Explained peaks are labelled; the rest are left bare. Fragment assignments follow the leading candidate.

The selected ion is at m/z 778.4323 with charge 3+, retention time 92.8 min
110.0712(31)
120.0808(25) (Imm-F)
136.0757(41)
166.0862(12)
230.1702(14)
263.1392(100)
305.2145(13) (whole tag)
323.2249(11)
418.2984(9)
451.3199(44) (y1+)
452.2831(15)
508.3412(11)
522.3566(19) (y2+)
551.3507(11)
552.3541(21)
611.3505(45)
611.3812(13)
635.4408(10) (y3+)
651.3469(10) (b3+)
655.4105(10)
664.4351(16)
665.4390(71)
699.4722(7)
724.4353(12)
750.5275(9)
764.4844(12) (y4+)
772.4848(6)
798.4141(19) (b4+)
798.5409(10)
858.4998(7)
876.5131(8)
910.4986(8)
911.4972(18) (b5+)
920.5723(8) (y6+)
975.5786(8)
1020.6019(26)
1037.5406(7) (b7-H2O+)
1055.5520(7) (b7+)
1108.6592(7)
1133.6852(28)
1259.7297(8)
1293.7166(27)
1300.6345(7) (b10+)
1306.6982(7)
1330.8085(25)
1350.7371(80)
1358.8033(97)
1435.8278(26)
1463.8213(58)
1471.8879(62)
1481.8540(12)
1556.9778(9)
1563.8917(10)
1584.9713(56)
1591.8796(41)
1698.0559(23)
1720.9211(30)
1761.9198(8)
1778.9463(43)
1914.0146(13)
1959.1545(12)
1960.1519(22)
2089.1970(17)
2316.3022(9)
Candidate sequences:
1) (tmtpro)-SC(cam)VFLSGMGGLGVEIAK(tmtpro) - 90%
PTMs: a TMTpro tag on the N-terminus, carbamidomethylation on C2 and a TMTpro tag on K17
Formula: C91[13C]14H175N21[15N]4O29S2
Matched intensity: 14%
Bond coverage: 10 of 16
Protein match: Ubiquitin-like modifier activating enzyme 6 (Uba6, A0ABK0LTY5)
Residues: 326-342
Protein's organism: Rattus norvegicus
Neutral mass: 2332.275 Da

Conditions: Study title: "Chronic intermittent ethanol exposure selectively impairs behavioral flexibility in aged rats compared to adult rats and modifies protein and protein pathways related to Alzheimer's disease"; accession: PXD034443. Source organism: Rattus norvegicus. Sample conditions: material: hippocampus; time: young adult (8 weeks old at start); tmt mix: ethanol gavage and water gavage rats; fraction: 16. The proteins had been digested by trypsin. Note that the instrument was Q Exactive HF.